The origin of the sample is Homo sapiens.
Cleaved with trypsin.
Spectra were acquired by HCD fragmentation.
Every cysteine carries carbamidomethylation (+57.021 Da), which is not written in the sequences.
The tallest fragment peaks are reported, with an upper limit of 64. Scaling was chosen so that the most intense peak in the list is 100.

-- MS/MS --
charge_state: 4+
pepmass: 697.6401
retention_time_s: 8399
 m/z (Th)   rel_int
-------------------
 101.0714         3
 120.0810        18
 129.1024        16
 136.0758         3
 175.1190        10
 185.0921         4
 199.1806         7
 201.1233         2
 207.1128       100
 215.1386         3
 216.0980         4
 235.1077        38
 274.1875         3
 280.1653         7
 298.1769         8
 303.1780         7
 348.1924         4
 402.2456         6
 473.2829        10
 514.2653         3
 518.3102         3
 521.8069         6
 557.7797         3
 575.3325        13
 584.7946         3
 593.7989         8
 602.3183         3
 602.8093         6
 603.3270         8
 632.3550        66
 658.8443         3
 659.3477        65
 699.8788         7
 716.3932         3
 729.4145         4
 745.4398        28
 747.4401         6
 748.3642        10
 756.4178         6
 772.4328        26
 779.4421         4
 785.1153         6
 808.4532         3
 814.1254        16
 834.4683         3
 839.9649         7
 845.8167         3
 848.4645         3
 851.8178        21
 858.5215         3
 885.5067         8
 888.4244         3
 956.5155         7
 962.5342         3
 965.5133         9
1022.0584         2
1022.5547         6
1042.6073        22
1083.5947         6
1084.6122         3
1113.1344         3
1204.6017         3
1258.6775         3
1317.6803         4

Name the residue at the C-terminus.
R, that is, arginine.

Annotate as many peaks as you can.
207.1128 → a2
632.3550 → y6
235.1077 → b2
745.4398 → y7
1042.6073 → y10
851.8178 → y24 3+
120.0810 → imm. F
814.1254 → y23 3+
575.3325 → y5
175.1190 → y1
473.2829 → y9 2+
748.3642 → b7
965.5133 → b18 2+
298.1769 → int. PSI
280.1653 → int. PSI-H2O
956.5155 → b18-H2O 2+
785.1153 → y22 3+
521.8069 → y10 2+
348.1924 → b3
216.0980 → int. SQ
185.0921 → int. PS
729.4145 → y14 2+
858.5215 → y8
1113.1344 → y21 2+
101.0714 → imm. Q
1258.6775 → y12
274.1875 → y2
518.3102 → y4
201.1233 → int. LS
1022.0584 → b19 2+

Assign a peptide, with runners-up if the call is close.
  SFLSQGQVLKLEAKTDPSILGGMIVR (0.99)

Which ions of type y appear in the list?
y1, y2, y4, y5, y6, y7, y8, y9, y10, y12, y14, y21, y22, y23 and y24.

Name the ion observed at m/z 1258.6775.
The ion y12 gives the peak at m/z 1258.6775; it corresponds to the last 12 residues (TDPSILGGMIVR), charge 1+.

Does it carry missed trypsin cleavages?
No cut occurred after K10 and K14, so the count is 2.

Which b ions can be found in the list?
b2, b3, b7, b18 and b19.